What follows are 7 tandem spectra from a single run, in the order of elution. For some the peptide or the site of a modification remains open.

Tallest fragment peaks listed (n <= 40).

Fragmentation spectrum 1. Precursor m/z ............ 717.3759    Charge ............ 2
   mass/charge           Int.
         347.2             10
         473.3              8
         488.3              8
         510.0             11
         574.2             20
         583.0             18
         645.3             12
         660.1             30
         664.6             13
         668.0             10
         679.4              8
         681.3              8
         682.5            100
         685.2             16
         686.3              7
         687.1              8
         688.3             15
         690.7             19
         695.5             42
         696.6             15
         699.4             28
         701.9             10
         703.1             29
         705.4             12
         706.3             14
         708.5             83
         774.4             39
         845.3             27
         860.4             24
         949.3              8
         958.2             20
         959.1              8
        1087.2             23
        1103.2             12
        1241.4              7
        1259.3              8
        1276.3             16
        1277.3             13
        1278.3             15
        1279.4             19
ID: (tmt)-TNEAQ(deam)AIETAR - 0.99
Cleavages seen: 6 of 10
Marked peaks:
347.2,y_3
660.1,y_6
860.4,y_8
574.2,b_3
645.3,b_4
774.4,b_5
845.3,b_6
1259.3,b_10
1241.4,b_10-H2O
708.5,parent-H2O^2

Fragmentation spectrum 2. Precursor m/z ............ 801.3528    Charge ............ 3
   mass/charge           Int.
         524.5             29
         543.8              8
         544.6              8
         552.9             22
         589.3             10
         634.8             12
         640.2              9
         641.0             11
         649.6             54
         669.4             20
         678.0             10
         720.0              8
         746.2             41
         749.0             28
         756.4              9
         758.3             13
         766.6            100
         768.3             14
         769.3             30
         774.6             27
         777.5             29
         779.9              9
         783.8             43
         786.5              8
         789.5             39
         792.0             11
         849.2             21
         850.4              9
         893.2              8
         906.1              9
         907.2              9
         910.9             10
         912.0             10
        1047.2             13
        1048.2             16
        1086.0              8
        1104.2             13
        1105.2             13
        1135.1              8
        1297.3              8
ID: unidentified

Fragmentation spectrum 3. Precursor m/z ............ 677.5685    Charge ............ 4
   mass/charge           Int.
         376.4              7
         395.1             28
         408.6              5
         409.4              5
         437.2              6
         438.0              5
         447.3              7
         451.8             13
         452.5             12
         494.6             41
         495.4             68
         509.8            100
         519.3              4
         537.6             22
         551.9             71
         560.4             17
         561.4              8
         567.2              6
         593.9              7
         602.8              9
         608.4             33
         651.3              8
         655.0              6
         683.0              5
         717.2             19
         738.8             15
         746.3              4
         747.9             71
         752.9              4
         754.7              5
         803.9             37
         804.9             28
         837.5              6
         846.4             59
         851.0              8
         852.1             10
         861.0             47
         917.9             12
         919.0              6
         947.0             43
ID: unassigned

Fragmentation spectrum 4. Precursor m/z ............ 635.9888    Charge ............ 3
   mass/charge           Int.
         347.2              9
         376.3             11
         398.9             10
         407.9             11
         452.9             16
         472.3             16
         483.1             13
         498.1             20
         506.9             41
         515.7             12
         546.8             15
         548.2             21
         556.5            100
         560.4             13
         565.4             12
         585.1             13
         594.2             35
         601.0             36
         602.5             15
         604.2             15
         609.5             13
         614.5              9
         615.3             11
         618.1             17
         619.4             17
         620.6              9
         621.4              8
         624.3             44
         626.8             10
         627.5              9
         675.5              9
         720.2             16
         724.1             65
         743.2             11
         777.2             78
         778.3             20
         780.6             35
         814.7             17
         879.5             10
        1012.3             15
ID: (tmt)-EILGTAQ(deam)SVGC(cam)NVDGR - 0.95
Cleavages seen: 7 of 15 | Species: Homo sapiens
Marked peaks:
347.2,y_3
560.4,y_5
720.2,y_6
777.2,y_7
546.8,y_10^2
472.3,b_2
814.7,b_6
515.7,b_8^2
565.4,b_9^2
594.2,b_10^2
780.6,b_13^2
506.9,b_8-H2O^2
556.5,b_9-H2O^2
778.3,y_7 iso1

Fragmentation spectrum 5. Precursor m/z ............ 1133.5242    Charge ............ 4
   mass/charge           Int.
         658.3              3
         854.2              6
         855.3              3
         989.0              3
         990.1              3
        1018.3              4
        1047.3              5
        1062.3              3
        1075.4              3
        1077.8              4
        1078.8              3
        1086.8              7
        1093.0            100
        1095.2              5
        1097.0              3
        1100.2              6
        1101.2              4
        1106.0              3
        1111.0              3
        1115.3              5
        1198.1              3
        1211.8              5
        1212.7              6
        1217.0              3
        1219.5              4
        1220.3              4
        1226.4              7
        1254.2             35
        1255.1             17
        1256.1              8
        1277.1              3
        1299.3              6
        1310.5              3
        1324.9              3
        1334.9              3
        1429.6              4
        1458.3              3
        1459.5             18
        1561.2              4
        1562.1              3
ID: (tmt)-SGC(cam)TPC(cam)SC(cam)DPQGAVRDDC(cam)EQMTGLC(cam)SC(cam)K(tmt)PGVAGPK(tmt) with an M+1 precursor - 0.85
Cleavages seen: 4 of 34 | Species: Homo sapiens
Marked peaks:
854.2,y_7
1219.5,y_18^2
1277.1,y_19^2
1093.0,y_26^3
1254.2,b_9
855.3,y_7 iso1
1255.1,b_9 iso1

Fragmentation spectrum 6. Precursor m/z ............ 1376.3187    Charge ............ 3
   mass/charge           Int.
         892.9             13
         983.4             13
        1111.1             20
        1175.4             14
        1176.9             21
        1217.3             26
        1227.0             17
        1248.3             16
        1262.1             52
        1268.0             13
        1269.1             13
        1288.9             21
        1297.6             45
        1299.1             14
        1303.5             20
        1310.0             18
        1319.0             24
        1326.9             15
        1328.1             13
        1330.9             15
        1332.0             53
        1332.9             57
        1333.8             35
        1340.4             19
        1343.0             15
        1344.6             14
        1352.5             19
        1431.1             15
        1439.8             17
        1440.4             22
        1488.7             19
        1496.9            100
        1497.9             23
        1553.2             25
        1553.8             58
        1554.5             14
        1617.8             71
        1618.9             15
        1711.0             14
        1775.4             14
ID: unassigned

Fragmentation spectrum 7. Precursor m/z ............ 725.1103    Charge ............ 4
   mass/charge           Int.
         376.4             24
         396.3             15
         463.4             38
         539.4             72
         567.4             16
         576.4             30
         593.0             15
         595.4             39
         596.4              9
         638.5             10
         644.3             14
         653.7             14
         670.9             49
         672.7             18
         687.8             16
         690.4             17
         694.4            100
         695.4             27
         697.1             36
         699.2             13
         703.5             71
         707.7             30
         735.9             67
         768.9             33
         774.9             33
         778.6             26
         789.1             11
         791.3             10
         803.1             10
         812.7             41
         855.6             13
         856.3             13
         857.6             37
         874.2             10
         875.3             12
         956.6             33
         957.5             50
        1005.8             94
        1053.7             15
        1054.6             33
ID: (tmt)-SYDVPPPPMEPDHPFYSNISK(tmt) + a sodium ion in place of a proton (+21.982 Da) (site open) - 0.90
Marked peaks:
376.4,y_1
463.4,y_2
576.4,y_3
690.4,y_4
593.0,y_8^2
778.6,y_11^2
638.5,y_14^3
1005.8,y_15^2
670.9,y_15^3
595.4,b_3
694.4,b_4
791.3,b_5
396.3,b_5^2
789.1,b_12^2
857.6,b_13^2
567.4,a_3
596.4,b_3 iso1
695.4,b_4 iso1

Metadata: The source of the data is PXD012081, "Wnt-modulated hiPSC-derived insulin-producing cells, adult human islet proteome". Sample organism: Homo sapiens. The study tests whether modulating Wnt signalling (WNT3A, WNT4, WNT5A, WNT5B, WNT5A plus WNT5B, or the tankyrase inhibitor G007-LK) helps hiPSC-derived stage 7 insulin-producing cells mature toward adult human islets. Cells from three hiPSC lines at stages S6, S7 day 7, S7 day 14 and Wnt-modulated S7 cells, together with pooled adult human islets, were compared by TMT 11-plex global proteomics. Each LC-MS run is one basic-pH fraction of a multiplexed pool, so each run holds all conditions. Conditions of this sample: run type: fraction series; material: hiPSC-derived pancreatic endocrine cells and adult pancreatic islets (mixed in TMT pool); extract: basic pH reversed-phase peptide fraction. Proteolytic enzyme: trypsin. Precursors were fragmented using CID; instrument: Orbitrap Fusion. Fragments were measured at unit resolution, so match them within 0.5 m/z.